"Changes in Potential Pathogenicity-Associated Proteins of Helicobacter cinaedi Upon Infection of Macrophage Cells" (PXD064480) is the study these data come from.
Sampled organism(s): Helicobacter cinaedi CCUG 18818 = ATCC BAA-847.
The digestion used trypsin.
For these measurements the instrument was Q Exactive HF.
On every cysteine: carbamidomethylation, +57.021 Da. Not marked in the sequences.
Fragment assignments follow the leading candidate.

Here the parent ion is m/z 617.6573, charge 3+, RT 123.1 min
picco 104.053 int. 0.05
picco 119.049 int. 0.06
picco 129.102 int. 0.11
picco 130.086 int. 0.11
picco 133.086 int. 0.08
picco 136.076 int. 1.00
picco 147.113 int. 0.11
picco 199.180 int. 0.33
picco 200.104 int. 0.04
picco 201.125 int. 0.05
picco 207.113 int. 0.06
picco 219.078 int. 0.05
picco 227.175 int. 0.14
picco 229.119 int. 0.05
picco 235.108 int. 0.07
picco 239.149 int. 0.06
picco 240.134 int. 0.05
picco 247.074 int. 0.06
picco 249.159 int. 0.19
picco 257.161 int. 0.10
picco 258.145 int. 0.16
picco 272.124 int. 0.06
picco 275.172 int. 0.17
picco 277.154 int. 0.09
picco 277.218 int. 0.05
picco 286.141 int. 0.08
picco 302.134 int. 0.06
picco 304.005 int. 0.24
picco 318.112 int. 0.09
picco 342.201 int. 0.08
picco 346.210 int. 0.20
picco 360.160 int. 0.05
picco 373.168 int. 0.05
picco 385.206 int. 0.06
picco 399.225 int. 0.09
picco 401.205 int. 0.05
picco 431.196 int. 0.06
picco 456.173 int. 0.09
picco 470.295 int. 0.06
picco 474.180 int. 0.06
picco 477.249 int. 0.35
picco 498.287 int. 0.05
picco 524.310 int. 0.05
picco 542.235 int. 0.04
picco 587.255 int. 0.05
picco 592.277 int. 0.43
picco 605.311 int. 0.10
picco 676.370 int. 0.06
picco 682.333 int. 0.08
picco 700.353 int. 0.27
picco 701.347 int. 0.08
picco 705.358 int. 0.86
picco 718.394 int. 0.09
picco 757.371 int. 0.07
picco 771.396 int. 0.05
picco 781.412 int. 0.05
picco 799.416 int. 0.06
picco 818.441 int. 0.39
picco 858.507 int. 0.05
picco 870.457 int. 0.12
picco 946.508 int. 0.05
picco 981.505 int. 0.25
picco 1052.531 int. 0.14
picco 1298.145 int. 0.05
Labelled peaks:
mz,ion
147.11,y1
275.17,y2
346.21,y3
477.25,y4
592.28,y5
705.36,y6
818.44,y7
981.51,y8
1052.53,y9
227.18,b2
399.23,b4
498.29,b5
700.35,b7
799.42,b8
870.46,b9
129.10,y1-H2O
130.09,y1-NH3
257.16,y2-H2O
258.15,y2-NH3
401.21,y7-NH3 2+
682.33,b7-H2O
781.41,b8-H2O
199.18,a2
470.30,a5
200.10,internal AQ
201.13,internal LD-CO
207.11,internal AY-CO
219.08,internal DM-CO
229.12,internal LD
235.11,internal AY
247.07,internal DM
249.16,internal YI-CO
272.12,internal GDV
277.15,internal YI
286.14,internal LGD
302.13,internal DVS
318.11,internal DMA
342.20,internal ILD
360.16,internal LDM
385.21,internal LGDV
431.20,internal LDMA
104.05,imm. M
136.08,imm. Y
Sequence: LLGDVSDVAYILDMAQK
How sure: near certain, 99%
Modified residues: none
Formula: C82H135N19O27S
Calculated mass: 1849.9496 Da
Error: +0.3 ppm
Share of listed intensity explained: 82%
Cleavages seen: 13 of 16
From protein: ATP-dependent metallopeptidase HflB (ftsH_1, A0AAI8MNX5)
Protein's organism: Helicobacter cinaedi
Neutral mass: 1849.950 Da
Order taken from the database: G3-D4, S6-D7
Likely interfering peptide: AKFESLIDDLIEDTIK, 3+, precursor 617.33. Ions: y5 605.31, b6 676.37, y6 718.39, y8 946.51